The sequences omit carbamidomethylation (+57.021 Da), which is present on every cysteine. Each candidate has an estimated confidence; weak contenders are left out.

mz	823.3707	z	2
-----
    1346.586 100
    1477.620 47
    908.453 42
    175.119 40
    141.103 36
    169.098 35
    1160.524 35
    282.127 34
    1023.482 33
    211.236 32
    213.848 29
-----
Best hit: APMGEHDENITFER (confidence 0.90)
Molecular formula: C69H104N20O25S | Calculated monoisotopic mass: 1644.7202 Da | Precursor mass error: +4.0 ppm | Bonds covered: 6 of 13 | Order not shown by the fragments: A1-P2, G4-E5, E8-E13
Peak assignments: 175.119: y1 +R; 908.453: y7; 1023.482: y8 +D; 1160.524: y9 +H; 1346.586: y11 +GE; 1477.620: y12 +M; 169.098: b2 +AP; 282.127: b3-H2O; 141.103: a2

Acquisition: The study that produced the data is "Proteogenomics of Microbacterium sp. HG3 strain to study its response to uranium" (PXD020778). The sample material stems from Microbacterium sp. Sample conditions: strain: HG3. Digestion enzyme: trypsin. For these measurements the instrument was Q Exactive HF.